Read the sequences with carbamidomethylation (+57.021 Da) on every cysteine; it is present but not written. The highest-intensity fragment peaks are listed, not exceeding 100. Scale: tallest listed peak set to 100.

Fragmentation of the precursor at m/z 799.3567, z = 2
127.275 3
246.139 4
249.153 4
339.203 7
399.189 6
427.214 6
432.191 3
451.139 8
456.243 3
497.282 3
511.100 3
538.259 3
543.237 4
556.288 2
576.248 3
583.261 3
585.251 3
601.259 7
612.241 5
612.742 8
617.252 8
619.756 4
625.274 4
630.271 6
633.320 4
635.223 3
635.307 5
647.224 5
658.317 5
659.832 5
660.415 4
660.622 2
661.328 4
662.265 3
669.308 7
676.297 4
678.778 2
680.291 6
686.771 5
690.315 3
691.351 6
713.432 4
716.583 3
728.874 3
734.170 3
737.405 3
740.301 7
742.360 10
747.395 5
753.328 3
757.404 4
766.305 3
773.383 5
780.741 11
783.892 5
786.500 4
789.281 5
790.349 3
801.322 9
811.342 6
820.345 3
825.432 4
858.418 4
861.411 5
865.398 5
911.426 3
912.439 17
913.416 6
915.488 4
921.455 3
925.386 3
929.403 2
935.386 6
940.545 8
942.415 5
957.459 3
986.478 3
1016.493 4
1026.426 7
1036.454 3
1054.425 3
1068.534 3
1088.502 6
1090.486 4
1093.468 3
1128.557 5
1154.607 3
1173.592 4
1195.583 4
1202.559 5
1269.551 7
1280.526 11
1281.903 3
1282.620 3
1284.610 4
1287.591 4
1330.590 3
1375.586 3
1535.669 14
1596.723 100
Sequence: MFDAFQAENPELSV (confidence 65%)
Measured neutral mass: 1596.699 Da
Marked peaks: b11 = 1280.526; b6 = 740.301; a9 = 1026.426; b7 = 811.342; b5 = 612.241; y8 = 858.418; y9 = 986.478; parent-H2O^2 = 790.349; b12-H2O = 1375.586; b9 = 1054.425

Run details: Sample: Periconia digitata. Protein digestion was performed with trypsin. Measured on timsTOF Pro.